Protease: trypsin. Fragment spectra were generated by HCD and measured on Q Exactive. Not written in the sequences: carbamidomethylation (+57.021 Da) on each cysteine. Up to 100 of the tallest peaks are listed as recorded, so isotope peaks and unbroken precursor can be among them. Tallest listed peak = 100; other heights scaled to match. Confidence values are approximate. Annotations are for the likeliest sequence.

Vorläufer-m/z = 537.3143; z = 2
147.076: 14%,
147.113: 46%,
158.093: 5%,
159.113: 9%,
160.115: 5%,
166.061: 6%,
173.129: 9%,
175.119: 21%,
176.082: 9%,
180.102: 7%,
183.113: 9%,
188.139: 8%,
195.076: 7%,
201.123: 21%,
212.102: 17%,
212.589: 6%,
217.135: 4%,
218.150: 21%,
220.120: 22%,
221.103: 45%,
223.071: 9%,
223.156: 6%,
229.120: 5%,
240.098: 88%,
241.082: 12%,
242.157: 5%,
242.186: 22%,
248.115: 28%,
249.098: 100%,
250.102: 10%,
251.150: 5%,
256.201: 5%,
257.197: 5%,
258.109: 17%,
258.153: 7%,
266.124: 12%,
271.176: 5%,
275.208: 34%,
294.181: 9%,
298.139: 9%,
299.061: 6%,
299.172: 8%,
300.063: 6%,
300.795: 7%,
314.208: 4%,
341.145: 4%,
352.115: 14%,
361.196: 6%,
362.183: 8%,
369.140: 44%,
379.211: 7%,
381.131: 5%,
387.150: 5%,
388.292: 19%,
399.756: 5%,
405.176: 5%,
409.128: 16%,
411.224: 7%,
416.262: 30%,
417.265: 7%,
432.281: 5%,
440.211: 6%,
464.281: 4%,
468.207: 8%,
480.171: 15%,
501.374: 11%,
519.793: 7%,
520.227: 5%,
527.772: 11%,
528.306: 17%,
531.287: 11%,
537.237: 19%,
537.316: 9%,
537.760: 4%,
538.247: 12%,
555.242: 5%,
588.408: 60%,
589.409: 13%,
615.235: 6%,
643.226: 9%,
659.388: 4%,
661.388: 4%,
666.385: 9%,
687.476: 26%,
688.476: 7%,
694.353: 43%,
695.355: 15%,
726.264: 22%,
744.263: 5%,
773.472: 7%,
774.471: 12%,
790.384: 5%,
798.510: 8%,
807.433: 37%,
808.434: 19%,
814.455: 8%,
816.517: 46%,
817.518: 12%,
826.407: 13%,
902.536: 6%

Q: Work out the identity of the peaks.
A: 240.098 b2-18, 588.408 y5, 147.113 y1, 816.517 y7, 369.140 b3-18, 275.208 y2, 687.476 y6, 388.292 y3, 258.109 b2, 528.306 precursor-18^2+, 589.409 y5 iso1, 241.082 b2-17, 817.518 y7 iso1, 501.374 y4, 537.316 precursor^2+, 798.510 y7-18, 468.207 b4-18, 688.476 y6 iso1, 399.756 y7-18^2+, 555.242 b5-18, 387.150 b3, 257.197 y2-18, 314.208 int SIL, 464.281 y8-17^2+

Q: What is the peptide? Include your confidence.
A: EQEVSILKK - 99%

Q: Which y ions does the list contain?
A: y1, y2, y3, y4, y5, y6 and y7.